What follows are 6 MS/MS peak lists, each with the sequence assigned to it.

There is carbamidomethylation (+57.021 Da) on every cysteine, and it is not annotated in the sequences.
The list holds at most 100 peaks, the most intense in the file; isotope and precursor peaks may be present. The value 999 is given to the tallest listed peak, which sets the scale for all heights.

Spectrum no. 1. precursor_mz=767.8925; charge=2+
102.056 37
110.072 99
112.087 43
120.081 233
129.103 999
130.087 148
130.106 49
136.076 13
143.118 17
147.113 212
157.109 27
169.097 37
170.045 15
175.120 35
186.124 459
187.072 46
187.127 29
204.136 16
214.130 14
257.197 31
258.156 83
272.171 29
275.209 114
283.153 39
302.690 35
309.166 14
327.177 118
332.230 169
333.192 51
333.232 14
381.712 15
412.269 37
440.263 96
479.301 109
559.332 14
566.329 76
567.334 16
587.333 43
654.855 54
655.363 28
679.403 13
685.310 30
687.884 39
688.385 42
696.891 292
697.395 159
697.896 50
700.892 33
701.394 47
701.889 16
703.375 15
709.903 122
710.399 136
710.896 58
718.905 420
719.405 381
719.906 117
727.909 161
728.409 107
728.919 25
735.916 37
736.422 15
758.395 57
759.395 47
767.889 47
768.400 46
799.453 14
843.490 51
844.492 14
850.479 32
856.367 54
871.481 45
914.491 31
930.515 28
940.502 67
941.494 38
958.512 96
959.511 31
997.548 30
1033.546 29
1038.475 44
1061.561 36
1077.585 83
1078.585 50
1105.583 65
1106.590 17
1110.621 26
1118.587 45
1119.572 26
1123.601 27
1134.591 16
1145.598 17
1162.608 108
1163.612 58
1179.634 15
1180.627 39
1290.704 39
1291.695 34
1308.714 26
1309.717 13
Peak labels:
mz,ion
147.113,y(1)
275.209,y(2)
332.230,y(3)
479.301,y(4)
566.329,y(5)
679.403,y(6)
850.479,y(8)
997.548,y(9)
1110.621,y(10)
258.156,b(2)
685.310,b(5)
856.367,b(7)
129.103,y(1)-18
130.087,y(1)-17
257.197,y(2)-18
1179.634,y(11)-98
327.177,b(3)-98
440.263,b(4)-98
587.333,b(5)-98
758.395,b(7)-98
871.481,b(8)-98
958.512,b(9)-98
1038.475,b(9)-18
1105.583,b(10)-98
1162.608,b(11)-98
1290.704,b(12)-98
718.905,precursor-98^2
767.889,precursor^2
333.192,int FGK
112.087,imm. R-17
120.081,imm. F
130.106,y(1)-18 13C
333.232,y(3) 13C
567.334,y(5) 13C
719.405,precursor-98^2 13C
719.906,precursor-98^2 13C2
759.395,b(7)-98 13C
959.511,b(9)-98 13C
1106.590,b(10)-98 13C
1163.612,b(11)-98 13C
Candidates:
#1 RTS[Phospho]LFGNLSFGKK (0.95)

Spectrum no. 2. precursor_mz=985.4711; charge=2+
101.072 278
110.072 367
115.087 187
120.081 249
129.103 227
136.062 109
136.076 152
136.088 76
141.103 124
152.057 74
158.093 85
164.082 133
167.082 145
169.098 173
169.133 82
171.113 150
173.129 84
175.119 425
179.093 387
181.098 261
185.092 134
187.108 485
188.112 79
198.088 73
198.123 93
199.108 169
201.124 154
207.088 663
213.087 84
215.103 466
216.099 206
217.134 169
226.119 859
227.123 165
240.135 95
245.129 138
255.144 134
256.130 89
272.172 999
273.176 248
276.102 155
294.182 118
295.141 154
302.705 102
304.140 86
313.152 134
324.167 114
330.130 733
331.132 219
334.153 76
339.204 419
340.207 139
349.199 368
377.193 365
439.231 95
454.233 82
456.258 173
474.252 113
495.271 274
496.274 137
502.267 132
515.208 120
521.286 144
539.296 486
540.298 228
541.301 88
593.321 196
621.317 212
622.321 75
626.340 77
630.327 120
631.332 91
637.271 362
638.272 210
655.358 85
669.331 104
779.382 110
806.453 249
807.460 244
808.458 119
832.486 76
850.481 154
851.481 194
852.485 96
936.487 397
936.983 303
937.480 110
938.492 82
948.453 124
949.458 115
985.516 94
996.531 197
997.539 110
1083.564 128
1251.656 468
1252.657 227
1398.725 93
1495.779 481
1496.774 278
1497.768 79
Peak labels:
mz,ion
175.119,y(1)
272.172,y(2)
456.258,y(4)
655.358,y(6)
996.531,y(9)
1083.564,y(10)
1251.656,y(12)
1398.725,y(13)
1495.779,y(14)
171.113,b(2)
158.093,y(1)-17
255.144,y(2)-17
439.231,y(4)-17
240.135,b(3)-98
377.193,b(4)-98
474.252,b(5)-98
621.317,b(6)-98
936.487,precursor-98^2
256.130,int PAS
295.141,int QPS-18
313.152,int QPS
101.072,imm. Q
110.072,imm. H
120.081,imm. F
273.176,y(2) 13C
622.321,b(6)-98 13C
936.983,precursor-98^2 13C
937.480,precursor-98^2 13C2
997.539,y(9) 13C
1252.657,y(12) 13C
1496.774,y(14) 13C
1497.768,y(14) 13C2
Candidates:
#1 AVS[Phospho]HPFPASPMIAQPSPR (0.99)

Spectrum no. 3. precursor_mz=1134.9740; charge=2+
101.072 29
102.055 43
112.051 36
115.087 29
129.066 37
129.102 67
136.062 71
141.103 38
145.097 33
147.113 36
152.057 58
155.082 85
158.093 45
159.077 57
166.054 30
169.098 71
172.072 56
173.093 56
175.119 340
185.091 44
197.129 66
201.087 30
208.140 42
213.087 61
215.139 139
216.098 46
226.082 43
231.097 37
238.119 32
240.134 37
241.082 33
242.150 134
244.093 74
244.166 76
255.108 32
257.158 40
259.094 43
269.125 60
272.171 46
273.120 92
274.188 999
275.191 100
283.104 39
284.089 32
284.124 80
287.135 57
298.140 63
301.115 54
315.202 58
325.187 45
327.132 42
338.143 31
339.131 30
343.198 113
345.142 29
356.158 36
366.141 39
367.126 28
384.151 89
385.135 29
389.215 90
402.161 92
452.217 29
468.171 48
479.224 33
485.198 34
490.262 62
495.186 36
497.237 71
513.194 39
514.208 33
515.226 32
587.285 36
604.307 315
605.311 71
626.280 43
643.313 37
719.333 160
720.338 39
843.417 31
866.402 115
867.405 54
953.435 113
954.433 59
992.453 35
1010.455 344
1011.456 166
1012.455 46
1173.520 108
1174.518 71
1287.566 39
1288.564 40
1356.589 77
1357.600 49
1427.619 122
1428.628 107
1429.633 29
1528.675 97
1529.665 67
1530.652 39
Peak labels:
mz,ion
175.119,y(1)
274.188,y(2)
389.215,y(3)
490.262,y(4)
604.307,y(5)
719.333,y(6)
866.402,y(7)
953.435,y(8)
1010.455,y(9)
1173.520,y(10)
1287.566,y(11)
129.066,b(2)
242.150,b(3)
343.198,b(4)
158.093,y(1)-17
257.158,y(2)-17
587.285,y(5)-17
992.453,y(9)-18
1356.589,y(12)-98
1427.619,y(13)-98
1528.675,y(14)-98
325.187,b(4)-18
497.237,b(6)-17
626.280,b(7)-17
101.072,a(2)
315.202,a(4)
145.097,int TA-28
155.082,int TA-18
159.077,int TG
172.072,int GN
173.093,int TA
197.129,int IT-18
213.087,int ET-18
215.139,int IT
216.098,int NT
226.082,int NE-18
231.097,int ET
244.093,int NE
255.108,int TGN-18
273.120,int TGN
283.104,int GNE-18
301.115,int GNE
327.132,int NET-18
345.142,int NET
402.161,int TGNE
102.055,imm. E
275.191,y(2) 13C
605.311,y(5) 13C
720.338,y(6) 13C
867.405,y(7) 13C
954.433,y(8) 13C
1011.456,y(9) 13C
1012.455,y(9) 13C2
1174.518,y(10) 13C
1288.564,y(11) 13C
1357.600,y(12)-98 13C
1428.628,y(13)-98 13C
1429.633,y(13)-98 13C2
Candidates:
#1 GAITGNETAS[Phospho]NYGSFDNTDVR (0.99)

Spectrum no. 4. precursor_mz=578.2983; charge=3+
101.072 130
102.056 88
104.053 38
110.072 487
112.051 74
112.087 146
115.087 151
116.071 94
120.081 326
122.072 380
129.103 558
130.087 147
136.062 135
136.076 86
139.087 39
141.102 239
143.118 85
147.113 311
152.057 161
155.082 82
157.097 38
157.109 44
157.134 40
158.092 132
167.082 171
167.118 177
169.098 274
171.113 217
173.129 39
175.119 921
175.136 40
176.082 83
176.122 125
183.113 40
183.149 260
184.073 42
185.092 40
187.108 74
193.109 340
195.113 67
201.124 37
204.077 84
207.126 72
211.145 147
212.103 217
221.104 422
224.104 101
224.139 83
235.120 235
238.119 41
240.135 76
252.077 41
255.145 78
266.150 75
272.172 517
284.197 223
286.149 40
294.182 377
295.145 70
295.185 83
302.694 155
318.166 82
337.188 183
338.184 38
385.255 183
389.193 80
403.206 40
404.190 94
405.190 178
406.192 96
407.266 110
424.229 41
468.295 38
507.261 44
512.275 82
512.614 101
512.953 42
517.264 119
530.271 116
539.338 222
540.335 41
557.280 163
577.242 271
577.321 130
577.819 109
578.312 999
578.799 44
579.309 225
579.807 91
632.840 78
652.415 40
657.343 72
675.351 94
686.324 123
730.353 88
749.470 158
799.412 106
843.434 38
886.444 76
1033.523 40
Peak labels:
mz,ion
175.119,y(1)
385.255,y(3)
424.229,y(7)^2
675.351,b(6)
338.184,b(6)^2
886.444,b(8)
157.109,y(1)-18
158.092,y(1)-17
468.295,y(4)-98
539.338,y(5)-98
652.415,y(6)-98
749.470,y(7)-98
730.353,y(13)-17^2
240.135,b(2)-17
120.081,b(2)-18^2
557.280,b(5)-17
657.343,b(6)-18
101.072,imm. Q
104.053,imm. M
112.087,imm. R-17
176.122,y(1) 13C
Candidates:
#1 KQVMSTPNPLAT[Phospho]PLR (0.90)
#2 KQVMSTPNPLAT[Phospho]LPR (0.10)

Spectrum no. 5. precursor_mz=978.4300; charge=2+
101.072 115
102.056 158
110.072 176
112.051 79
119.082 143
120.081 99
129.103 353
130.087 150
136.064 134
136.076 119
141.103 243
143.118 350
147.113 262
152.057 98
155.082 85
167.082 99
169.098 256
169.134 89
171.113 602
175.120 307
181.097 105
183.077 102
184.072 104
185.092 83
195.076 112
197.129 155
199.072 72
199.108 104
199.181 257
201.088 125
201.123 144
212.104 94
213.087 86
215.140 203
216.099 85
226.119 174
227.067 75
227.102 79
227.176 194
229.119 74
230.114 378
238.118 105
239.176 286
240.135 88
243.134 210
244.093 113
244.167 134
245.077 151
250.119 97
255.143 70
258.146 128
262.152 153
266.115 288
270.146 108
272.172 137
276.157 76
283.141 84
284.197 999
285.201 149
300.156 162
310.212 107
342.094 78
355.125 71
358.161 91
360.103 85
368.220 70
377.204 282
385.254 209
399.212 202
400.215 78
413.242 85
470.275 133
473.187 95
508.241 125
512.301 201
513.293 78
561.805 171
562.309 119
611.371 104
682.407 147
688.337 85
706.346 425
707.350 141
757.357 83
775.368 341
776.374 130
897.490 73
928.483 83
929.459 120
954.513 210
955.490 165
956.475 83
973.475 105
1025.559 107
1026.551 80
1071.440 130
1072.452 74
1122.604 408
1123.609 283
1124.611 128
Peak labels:
mz,ion
147.113,y(1)
276.157,y(2)
377.204,y(3)
508.241,y(4)
706.346,y(6)
1071.440,y(9)
171.113,b(2)
284.197,b(3)
129.103,y(1)-18
130.087,y(1)-17
258.146,y(2)-18
688.337,y(6)-18
775.368,y(7)-98
973.475,y(9)-98
143.118,a(2)
342.094,int EDD-18
358.161,int LED
360.103,int EDD
473.187,int LEDD
102.056,imm. E
285.201,b(3) 13C
707.350,y(6) 13C
776.374,y(7)-98 13C
1072.452,y(9) 13C
Candidates:
#1 GLLLEDDEPTS[Phospho]PTMTEK (0.95)

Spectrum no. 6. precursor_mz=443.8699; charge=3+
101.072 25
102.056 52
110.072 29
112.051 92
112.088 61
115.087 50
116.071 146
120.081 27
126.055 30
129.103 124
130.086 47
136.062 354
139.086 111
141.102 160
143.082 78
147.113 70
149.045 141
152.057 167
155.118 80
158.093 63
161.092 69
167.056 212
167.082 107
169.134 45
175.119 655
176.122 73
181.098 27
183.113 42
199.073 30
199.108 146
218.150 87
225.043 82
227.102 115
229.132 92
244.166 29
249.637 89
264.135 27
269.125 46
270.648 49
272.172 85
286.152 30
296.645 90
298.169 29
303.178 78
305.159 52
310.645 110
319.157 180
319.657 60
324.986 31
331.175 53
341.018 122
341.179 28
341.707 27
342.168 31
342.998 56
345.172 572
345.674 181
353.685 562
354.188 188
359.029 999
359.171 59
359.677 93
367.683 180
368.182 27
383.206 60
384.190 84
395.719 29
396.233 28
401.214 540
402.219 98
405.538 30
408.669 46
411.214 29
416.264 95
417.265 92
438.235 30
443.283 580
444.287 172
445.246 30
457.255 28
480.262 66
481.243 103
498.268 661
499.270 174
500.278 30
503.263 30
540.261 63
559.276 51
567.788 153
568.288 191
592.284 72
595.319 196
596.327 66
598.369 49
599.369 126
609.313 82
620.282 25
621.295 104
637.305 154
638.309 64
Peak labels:
mz,ion
175.119,y(1)
401.214,y(3)
498.268,y(4)
249.637,y(4)^2
595.319,y(5)
227.102,b(2)
383.206,b(3)
568.288,b(5)
158.093,y(1)-17
286.152,y(2)-18
384.190,y(3)-17
480.262,y(4)-18
481.243,y(4)-17
503.263,y(9)-98^2
567.788,y(10)-98^2
637.305,b(6)-98
319.157,b(6)-98^2
367.683,b(7)-98^2
199.108,a(2)
411.214,precursor-98^3
101.072,imm. Q
102.056,imm. E
112.088,imm. R-17
176.122,y(1) 13C
319.657,b(6)-98^2 13C
368.182,b(7)-98^2 13C
402.219,y(3) 13C
499.270,y(4) 13C
500.278,y(4) 13C2
596.327,y(5) 13C
638.309,b(6)-98 13C
Candidates:
#1 PERGQS[Phospho]PPPER (0.99)

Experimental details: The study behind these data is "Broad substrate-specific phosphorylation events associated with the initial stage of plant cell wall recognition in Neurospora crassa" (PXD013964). The sample under study is from Neurospora crassa. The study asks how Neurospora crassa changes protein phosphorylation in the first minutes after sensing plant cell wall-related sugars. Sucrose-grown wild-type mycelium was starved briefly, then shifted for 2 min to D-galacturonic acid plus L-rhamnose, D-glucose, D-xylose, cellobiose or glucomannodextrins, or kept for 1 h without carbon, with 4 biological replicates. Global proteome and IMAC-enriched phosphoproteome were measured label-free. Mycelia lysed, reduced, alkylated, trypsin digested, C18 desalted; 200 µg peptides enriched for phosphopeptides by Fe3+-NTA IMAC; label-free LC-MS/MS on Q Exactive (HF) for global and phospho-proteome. Enzyme: trypsin.